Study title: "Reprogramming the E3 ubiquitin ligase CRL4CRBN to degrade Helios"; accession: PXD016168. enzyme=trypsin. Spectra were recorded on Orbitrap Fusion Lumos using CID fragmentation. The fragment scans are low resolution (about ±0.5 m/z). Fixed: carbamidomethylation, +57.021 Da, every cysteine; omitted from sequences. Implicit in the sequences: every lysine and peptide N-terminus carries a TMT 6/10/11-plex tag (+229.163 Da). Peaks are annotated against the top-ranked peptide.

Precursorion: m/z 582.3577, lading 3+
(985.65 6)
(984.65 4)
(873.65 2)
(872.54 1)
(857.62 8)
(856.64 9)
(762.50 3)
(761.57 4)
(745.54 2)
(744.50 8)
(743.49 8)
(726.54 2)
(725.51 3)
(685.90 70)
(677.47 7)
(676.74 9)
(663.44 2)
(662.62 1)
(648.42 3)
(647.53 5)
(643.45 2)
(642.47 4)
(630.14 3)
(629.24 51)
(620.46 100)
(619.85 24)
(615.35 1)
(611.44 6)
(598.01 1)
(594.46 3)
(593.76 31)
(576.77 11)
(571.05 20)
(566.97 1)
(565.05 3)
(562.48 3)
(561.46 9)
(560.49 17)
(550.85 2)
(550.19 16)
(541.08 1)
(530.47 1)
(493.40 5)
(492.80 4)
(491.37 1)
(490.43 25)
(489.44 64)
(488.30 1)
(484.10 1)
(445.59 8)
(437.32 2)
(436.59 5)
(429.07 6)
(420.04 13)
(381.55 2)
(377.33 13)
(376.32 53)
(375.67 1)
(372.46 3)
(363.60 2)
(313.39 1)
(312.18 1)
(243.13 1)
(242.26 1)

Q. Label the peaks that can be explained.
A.
  376.32 y1 +K
  489.44 y2 +I
  560.49 y3 +A
  647.53 y4 +S
  761.57 y5 +N
  445.59 y6++ +Q
  642.47 b4
  743.49 b5 +T
  856.64 b6 +L
  429.07 b6++
  984.65 b7 +Q
  550.19 b8++ +N
  593.76 b9++ +S
  629.24 b10++ +A
  985.65 y7-NH3
  725.51 b5-H2O
  420.04 b6-H2O++
  619.85 b10-H2O++
  676.74 b11-H2O++
  576.77 precursor-H2O+++
  377.33 y1 isotope
  490.43 y2 isotope
  643.45 b4 isotope
  648.42 y4 isotope

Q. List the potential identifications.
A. IADLTLQNSAIK
Confidence in the match: 99%

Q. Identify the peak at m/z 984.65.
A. The peak at m/z 984.65 is b7: the first 7 residues (IADLTLQ), charge 1+.

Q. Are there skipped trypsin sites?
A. Zero missed sites.

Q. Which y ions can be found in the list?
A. y1, y2, y3, y4, y5 and y6.

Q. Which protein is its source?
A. Spindle and centriole-associated protein 1 (SPICE1, Q8N0Z3), residues 672 to 683.